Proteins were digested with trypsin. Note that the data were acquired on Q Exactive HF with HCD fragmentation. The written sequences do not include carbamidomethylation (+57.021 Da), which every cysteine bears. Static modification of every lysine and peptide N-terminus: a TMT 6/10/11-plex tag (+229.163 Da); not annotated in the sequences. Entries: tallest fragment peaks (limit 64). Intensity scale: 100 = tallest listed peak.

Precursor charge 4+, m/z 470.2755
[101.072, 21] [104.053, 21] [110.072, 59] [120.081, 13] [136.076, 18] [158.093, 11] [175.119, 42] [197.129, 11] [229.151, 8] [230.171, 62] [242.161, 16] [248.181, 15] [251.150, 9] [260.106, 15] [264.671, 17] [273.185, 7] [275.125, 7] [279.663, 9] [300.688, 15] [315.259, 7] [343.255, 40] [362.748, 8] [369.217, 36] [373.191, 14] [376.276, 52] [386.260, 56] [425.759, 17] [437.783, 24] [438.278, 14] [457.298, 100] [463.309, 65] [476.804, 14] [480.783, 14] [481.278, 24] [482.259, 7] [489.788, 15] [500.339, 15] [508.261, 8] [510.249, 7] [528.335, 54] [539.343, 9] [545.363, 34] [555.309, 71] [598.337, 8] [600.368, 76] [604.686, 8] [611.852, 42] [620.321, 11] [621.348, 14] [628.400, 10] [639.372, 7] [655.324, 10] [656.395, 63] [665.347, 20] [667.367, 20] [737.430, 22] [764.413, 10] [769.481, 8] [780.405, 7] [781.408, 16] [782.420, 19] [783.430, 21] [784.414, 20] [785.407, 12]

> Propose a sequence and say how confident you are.
1. INAQIMQLHHSK (0.99)

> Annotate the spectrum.
101.072 immonium Q, 104.053 immonium M, 110.072 immonium H, 230.171 cleaved tag, 251.150 int. LH, 260.106 int. MQ, 275.125 int. HH, 300.688 y3++, 315.259 a1+, 343.255 b1+, 369.217 y4++, 373.191 int. QIM, 376.276 y1+, 425.759 y5++, 457.298 b2+, 463.309 y2+, 480.783 y6-H2O++, 481.278 y6-NH3++, 489.788 y6++, 500.339 a3+, 510.249 int. MQLH, 528.335 b3+, 555.309 y7++, 600.368 y3+, 611.852 y8++, 628.400 a4+, 639.372 b4-NH3+, 656.395 b4+, 667.367 y9-NH3++, 737.430 y4+, 769.481 b5+